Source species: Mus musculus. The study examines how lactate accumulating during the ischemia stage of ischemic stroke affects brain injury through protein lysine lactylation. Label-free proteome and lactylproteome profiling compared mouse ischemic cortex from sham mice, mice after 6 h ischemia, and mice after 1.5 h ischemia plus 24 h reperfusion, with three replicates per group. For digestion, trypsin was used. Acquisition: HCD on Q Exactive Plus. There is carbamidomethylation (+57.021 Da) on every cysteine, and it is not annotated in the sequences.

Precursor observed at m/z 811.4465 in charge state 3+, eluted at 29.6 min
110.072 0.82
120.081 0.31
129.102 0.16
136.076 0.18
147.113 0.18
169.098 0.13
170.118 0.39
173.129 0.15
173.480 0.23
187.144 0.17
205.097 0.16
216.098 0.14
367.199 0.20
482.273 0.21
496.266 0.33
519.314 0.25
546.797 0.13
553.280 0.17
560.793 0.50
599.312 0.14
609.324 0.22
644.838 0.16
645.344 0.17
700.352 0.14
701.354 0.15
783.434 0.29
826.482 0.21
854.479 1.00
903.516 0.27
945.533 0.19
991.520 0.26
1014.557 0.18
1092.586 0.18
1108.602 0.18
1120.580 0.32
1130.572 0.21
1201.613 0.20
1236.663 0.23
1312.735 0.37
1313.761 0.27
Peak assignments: 147.113 y1 | 519.314 y4 | 903.516 y8 | 1312.735 y12 | 599.312 b5 | 783.434 b7 | 854.479 b8 | 991.520 b9 | 496.266 b9^2+ | 1120.580 b10 | 560.793 b10^2+ | 609.324 b11^2+ | 644.838 b12^2+ | 129.102 y1-H2O | 1014.557 y9-NH3 | 826.482 a8 | 1092.586 a10 | 169.098 int. PA | 110.072 immonium H | 645.344 b12^2+ iso1
Best hit: RLEAELAAHEPAIQGVLDTGK[hydroxyisobutyryl]K
How sure: 35%
Measured neutral mass: 2431.318 Da